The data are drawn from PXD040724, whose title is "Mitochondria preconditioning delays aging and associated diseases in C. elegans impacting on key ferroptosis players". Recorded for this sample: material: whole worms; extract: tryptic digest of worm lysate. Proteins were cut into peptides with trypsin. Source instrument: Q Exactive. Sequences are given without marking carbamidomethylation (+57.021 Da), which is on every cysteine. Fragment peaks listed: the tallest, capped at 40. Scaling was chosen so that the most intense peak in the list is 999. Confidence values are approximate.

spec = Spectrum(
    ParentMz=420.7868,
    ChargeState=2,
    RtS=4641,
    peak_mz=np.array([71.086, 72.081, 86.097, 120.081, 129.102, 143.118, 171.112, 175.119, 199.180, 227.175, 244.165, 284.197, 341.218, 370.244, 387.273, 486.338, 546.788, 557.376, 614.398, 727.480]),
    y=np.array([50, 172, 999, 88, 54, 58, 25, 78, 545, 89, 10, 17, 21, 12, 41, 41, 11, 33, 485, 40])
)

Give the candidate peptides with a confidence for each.
LIGAVLVR
Probability correct: 99%

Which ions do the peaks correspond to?
V immonium at 72.081, L/I immonium at 86.097, int IG-CO at 143.118, int IG at 171.112, y1 at 175.119, a2 at 199.180, b2 at 227.175, b3 at 284.197, int IGAV at 341.218, y3-NH3 at 370.244, y3 at 387.273, y4 at 486.338, y5 at 557.376, y6 at 614.398, y7 at 727.480

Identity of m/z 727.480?
m/z 727.480 is y7: the last 7 residues (IGAVLVR), charge 1+.

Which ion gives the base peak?
m/z 86.097 is assigned as L/I immonium, that is, the immonium ion of leucine or isoleucine.

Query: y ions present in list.
y1, y3, y4, y5, y6 and y7.